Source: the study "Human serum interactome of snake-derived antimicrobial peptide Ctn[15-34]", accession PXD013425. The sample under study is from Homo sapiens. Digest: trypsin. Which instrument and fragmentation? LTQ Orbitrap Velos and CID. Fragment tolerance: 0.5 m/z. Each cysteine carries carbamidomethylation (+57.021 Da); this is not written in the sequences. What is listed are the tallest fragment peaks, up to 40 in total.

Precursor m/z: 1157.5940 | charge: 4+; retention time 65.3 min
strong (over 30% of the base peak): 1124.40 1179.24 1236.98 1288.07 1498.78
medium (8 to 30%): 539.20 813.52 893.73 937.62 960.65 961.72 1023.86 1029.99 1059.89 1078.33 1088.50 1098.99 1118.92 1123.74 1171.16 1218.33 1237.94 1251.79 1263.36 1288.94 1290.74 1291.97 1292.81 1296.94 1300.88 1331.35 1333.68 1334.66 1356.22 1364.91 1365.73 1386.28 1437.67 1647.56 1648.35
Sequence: VFDEFKPLVEEPQNLIKQN(+0.98)CELFEQLGEYKFQNALLVR via the M+1 peak 40%; VFDEFKPLVEEPQN(+0.98)LIKQN(+0.98)CELFEQLGEYKFQNALLVR 10%; VFDEFKPLVEEPQ(+0.98)NLIKQN(+0.98)CELFEQLGEYKFQNALLVR 5%; VFDEFKPLVEEPQNLIKQ(+0.98)NCELFEQLGEYKFQNALLVR via the M+1 peak 5%
Assignments for the first candidate: y7 813.52 | y8 960.65 | y9 1088.50 | y10 1251.79 | y12 1437.67 | y19^2 1179.24 | y20^2 1236.98 | y21^2 1300.88 | y22^2 1364.91 | y25^3 1023.86 | y27^2 1647.56 | y32^3 1288.07 | b11 1333.68 | b15^2 893.73 | b18^2 1078.33 | y18^2 or y27^3 1098.99 | b11 iso1 1334.66